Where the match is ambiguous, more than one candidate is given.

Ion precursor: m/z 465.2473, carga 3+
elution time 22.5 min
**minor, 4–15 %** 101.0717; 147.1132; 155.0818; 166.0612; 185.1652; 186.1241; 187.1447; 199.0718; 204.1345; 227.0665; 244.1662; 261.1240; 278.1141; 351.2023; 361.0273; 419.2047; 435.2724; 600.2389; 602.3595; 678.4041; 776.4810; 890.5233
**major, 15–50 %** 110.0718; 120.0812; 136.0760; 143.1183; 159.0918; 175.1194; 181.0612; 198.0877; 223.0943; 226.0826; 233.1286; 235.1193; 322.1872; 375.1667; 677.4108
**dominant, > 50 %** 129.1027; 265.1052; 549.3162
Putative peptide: QDPYNVKNIFR (high, 99%)
Chemical formula: C63H96N18O18; Theoretical neutral mass: 1392.7150 Da; Explained intensity: 36%; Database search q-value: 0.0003; Protein match: Putative Nitrite oxidoreductase, cytochrome c containing membrane subunit (NITMOv2_3640, A0A0K2GHE3); Taxon: Nitrospira moscoviensis
Ion assignments: 101.0717 = a(1) | 120.0812 = imm(F) | 136.0760 = imm(Y) | 175.1194 = y(1) | 226.0826 = b(2)-H2O | 227.0665 = b(2)-NH3 | 322.1872 = y(2) | 375.1667 = PYN internal | 435.2724 = y(3) | 549.3162 = y(4) | 600.2389 = b(5)-H2O | 677.4108 = y(5) | 776.4810 = y(6) | 890.5233 = y(7)

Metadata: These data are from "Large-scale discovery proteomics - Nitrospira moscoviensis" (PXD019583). The sample derives from Nitrospira moscoviensis. Sample details: strain: M-1; genome: NZ_CP011801.1; material: cells; medium: NOB mineral salts medium with nitrite; setting: membrane bioreactor, steady state; extract: membrane protein fraction (DDM solubilised). Protein cleavage by trypsin. The mass spectrometer was Q Exactive.